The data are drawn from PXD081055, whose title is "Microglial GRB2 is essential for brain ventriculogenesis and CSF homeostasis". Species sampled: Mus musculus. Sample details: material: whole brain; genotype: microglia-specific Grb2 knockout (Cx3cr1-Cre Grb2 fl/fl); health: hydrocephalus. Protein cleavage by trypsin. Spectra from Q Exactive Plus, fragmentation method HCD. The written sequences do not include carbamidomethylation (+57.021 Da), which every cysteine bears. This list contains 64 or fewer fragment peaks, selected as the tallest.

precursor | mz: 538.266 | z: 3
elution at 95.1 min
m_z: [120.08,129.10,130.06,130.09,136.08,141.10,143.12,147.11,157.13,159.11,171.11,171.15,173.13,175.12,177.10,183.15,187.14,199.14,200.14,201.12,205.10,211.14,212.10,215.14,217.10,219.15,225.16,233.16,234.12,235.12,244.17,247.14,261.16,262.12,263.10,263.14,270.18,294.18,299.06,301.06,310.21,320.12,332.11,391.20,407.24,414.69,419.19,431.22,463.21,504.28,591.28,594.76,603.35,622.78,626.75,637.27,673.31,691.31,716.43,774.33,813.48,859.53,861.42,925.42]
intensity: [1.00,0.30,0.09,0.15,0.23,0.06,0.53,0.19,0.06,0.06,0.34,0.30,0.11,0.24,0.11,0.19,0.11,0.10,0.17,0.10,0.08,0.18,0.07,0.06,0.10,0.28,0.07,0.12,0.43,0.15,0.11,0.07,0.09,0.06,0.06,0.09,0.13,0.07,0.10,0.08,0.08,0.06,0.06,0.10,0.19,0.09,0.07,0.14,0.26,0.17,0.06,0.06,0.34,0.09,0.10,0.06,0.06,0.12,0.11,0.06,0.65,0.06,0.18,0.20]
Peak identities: 147.11 (y1+), 691.31 (y5+), 414.69 (y6++), 925.42 (y7+), 463.21 (y7++), 622.78 (y10++), 171.11 (b2+), 270.18 (b3+), 129.10 (y1-H2O+), 130.09 (y1-NH3+), 861.42 (y7-CH4SO+), 431.22 (y7-CH4SO++), 143.12 (a2+), 320.12 (GFD internal), 419.19 (VGFD internal), 120.08 (imm(F)), 136.08 (imm(Y))
First choice: AVVVGFDPHFSYM[Oxidation]K 99%
Modifications: oxidation on M13; Monoisotopic mass: 1611.7756 Da; Backbone bonds with an ion: 7 of 13; From protein: Glycerol-3-phosphate phosphatase (Pgp, Q8CHP8); Residues: 167-180; Observed mass: 1611.776 Da